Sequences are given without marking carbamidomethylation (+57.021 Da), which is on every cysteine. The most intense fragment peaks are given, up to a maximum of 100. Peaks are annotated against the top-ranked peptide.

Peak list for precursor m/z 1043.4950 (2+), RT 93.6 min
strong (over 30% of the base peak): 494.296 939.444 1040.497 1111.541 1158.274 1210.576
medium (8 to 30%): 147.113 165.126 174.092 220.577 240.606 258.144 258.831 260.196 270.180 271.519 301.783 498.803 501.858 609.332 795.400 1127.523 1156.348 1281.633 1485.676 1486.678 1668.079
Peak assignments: 147.113 = y1, 260.196 = y2, 494.296 = y4, 609.332 = y5, 795.400 = y6, 939.444 = y8, 1040.497 = y9, 1111.541 = y10, 1281.633 = y12, 1485.676 = y14, 270.180 = b3, 258.144 = int(GVT), 1486.678 = y14 iso1
Sequence: LGVTDDGM[+15.9949]AVATGSWDSFLK
Reliability: 99%
Close rivals: none close
Mods: oxidation on M8
Formula: C91H140N22O32S
Calculated monoisotopic mass: 2084.9725 Da
Error: +1.4 ppm
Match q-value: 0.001
Peptide ends: one end was not made by the enzyme

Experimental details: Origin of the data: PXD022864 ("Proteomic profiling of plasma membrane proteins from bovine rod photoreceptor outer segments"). Species listed for the study: Bos taurus and Mus musculus. Conditions of this sample: material: retina serial section; section number: 2. Digestion was done with trypsin. Instrument used: Q Exactive HF. Fragmentation used: HCD.